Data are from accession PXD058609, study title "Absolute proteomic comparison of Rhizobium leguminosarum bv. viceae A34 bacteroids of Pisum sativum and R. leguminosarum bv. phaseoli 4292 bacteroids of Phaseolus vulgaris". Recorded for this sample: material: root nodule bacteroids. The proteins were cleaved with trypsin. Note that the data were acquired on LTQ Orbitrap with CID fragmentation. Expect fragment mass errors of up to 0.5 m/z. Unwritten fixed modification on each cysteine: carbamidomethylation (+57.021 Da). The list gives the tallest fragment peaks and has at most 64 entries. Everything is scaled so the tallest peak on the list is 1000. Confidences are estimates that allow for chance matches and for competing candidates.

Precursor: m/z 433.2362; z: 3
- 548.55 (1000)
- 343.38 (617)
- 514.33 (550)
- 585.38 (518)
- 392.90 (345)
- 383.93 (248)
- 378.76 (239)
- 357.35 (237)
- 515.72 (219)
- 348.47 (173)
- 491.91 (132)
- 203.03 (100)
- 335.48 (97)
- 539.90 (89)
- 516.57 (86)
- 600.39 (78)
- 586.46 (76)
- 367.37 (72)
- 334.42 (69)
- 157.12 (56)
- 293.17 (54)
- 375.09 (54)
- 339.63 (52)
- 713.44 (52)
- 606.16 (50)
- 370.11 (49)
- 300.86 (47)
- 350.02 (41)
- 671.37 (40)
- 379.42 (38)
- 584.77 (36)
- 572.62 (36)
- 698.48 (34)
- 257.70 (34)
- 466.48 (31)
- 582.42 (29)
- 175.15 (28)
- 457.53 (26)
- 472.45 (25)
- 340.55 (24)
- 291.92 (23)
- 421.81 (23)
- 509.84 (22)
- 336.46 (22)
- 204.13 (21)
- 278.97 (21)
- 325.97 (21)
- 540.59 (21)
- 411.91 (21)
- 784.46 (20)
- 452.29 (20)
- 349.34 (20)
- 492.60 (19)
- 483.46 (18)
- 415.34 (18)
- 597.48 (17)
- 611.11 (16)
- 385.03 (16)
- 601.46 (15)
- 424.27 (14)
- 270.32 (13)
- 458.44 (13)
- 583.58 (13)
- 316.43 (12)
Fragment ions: 175.15 (a2), 203.03 (b2), 257.70 (y4^2), 300.86 (b5^2), 348.47 (b6-H2O^2), 357.35 (b6^2), 367.37 (y3), 383.93 (b7-H2O^2), 392.90 (b7^2), 466.48 (b8^2), 472.45 (b4), 491.91 (y8^2), 514.33 (y4), 548.55 (y9^2), 585.38 (y5), 586.46 (y5+i), 600.39 (b5), 601.46 (b5+i), 698.48 (y6), 713.44 (b6), 784.46 (b7)
Sequences that fit:
  SDLRQIAFYGK (confidence 0.99)
Calculated monoisotopic mass: 1296.6826 Da
Error: +3.2 ppm
Matched intensity: 61%
Cleavages seen: 7 of 10
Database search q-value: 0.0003